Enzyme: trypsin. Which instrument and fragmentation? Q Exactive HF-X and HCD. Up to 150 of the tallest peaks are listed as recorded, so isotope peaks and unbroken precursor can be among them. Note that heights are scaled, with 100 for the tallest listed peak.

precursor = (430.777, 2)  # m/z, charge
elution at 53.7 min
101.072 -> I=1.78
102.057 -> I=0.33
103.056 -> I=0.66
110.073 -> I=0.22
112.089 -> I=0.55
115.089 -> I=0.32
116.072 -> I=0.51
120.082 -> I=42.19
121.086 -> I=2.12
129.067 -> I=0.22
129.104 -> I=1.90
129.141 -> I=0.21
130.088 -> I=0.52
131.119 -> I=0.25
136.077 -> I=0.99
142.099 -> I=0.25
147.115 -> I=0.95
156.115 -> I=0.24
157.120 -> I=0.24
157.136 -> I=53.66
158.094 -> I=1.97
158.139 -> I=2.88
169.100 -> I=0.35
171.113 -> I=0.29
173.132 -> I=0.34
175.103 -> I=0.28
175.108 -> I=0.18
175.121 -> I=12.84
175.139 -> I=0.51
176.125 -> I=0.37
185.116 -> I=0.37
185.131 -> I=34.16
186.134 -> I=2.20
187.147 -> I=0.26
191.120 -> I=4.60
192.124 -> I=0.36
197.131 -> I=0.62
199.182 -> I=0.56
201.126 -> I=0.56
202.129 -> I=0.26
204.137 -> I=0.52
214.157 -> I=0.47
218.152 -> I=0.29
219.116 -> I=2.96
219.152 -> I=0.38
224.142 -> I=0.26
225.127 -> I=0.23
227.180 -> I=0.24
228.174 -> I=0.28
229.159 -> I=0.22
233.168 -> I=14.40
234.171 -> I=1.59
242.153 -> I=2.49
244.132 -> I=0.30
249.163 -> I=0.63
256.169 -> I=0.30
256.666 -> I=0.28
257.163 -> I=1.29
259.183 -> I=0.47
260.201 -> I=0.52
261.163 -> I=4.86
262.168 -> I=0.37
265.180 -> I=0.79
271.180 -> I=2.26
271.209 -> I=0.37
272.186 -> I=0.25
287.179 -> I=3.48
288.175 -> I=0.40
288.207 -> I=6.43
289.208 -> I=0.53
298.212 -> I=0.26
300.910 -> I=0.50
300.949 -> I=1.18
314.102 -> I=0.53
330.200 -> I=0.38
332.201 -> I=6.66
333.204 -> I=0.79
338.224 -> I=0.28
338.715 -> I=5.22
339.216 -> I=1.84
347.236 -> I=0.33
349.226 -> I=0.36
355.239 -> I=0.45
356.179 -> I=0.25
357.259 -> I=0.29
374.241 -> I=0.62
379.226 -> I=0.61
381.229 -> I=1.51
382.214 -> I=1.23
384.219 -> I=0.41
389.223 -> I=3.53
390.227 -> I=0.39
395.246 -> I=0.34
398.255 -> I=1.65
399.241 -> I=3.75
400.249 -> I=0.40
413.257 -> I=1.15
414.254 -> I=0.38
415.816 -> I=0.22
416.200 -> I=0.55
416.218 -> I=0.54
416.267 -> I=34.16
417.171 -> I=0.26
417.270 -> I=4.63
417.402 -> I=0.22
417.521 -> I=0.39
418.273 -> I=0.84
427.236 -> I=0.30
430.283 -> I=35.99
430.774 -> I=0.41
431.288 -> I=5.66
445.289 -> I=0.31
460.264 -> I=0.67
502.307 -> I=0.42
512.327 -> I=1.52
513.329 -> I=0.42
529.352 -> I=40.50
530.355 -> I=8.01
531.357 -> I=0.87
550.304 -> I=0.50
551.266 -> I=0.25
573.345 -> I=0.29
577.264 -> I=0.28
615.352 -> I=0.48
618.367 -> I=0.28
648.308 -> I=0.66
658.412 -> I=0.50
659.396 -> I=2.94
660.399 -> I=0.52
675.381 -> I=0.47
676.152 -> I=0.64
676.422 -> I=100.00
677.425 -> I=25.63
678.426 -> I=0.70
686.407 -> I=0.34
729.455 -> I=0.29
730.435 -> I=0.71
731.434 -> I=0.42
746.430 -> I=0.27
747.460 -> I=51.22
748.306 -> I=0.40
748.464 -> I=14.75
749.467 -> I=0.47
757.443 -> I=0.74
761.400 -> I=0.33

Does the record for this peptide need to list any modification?
Modifications to report: none.

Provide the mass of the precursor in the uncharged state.
Neutral mass = 2 × (m/z − 1.00728) = 859.539 Da.

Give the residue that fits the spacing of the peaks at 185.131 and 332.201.
gap=147.070; residue=phenylalanine (F); residue mass=147.068

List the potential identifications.
LAFLQLR
Confidence: almost certain, 98%
Other candidates: none close

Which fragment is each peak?
Q immonium 101.07 | R-NH3 immonium 112.09 | F immonium 120.08 | F immonium M+1 121.09 | a2 157.14 | y1-NH3 158.09 | a2 M+1 158.14 | y1 175.12 | y1 M+1 176.13 | b2 185.13 | b2 M+1 186.13 | int(AF-CO) 191.12 | int(AF-CO) M+1 192.12 | int(LQ-CO) 214.16 | int(AF) 219.12 | int(FL-CO) 233.17 | int(FL-CO) M+1 234.17 | int(LQ) 242.15 | y4-NH3²⁺ 256.67 | int(FL) 261.16 | int(FL) M+1 262.17 | y4²⁺ 265.18 | y2-NH3 271.18 | y2-NH3 M+1 272.19 | y2 288.21 | y2 M+1 289.21 | y5-NH3²⁺ 330.20 | b3 332.20 | b3 M+1 333.20 | y5²⁺ 338.72 | y5²⁺ M+1 339.22 | int(LQL) 355.24 | int(FLQ) 389.22 | int(FLQ) M+1 390.23 | y3-H2O 398.26 | y3-NH3 399.24 | y3 416.27 | y3 M+1 417.27 | y3 M+2 418.27 | parent²⁺ 430.77 | b4 445.29 | int(AFLQ) 460.26 | int(FLQL) 502.31 | y4-NH3 512.33 | y4-NH3 M+1 513.33 | y4 529.35 | y4 M+1 530.36 | y4 M+2 531.36 | b5 573.35 | y5-NH3 659.40 | y5-NH3 M+1 660.40 | y5 676.42 | y5 M+1 677.43 | y5 M+2 678.43 | y6-NH3 730.44 | y6-NH3 M+1 731.43 | y6 747.46 | y6 M+1 748.46 | y6 M+2 749.47

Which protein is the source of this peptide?
Asparagine--tRNA ligase (asnS, A0AB35G0Q0, Leuconostoc gelidum), residues 36 to 42 (other genes whose proteins hold it: 4).

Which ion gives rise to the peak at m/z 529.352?
Ion y4 is the peak at m/z 529.352: the last 4 residues (LQLR), charge 1+.